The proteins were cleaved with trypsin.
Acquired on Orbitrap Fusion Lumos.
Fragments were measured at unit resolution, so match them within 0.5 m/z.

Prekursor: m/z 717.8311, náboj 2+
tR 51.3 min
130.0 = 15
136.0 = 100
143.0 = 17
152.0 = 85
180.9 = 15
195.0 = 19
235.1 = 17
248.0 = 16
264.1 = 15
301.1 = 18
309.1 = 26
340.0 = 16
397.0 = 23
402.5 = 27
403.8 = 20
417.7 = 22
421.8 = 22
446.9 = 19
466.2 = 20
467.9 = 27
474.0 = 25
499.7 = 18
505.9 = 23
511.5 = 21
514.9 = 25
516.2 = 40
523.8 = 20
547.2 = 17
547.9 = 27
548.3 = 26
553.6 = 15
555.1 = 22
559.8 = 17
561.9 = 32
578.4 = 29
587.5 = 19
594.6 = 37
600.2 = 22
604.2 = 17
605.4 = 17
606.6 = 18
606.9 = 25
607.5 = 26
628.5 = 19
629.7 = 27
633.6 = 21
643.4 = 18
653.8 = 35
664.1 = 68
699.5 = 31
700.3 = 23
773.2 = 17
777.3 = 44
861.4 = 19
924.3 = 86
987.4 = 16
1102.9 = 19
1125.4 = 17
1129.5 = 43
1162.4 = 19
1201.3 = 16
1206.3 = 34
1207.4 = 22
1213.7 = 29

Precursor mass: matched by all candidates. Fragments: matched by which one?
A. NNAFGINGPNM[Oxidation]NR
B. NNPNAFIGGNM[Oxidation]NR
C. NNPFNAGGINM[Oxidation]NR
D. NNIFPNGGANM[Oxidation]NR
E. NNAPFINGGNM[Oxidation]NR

B. Match counts for b and y ions: 4 for A, 8 for B, 5 for C, 6 for D and 5 for E.

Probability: 98%
Ions assigned: b3-NH3 at 309.1, y10^2+ at 555.1, y5 at 606.9, y6 at 664.1, y7 at 777.3, y8 at 924.3, y11 at 1206.3, y11 isotope at 1207.4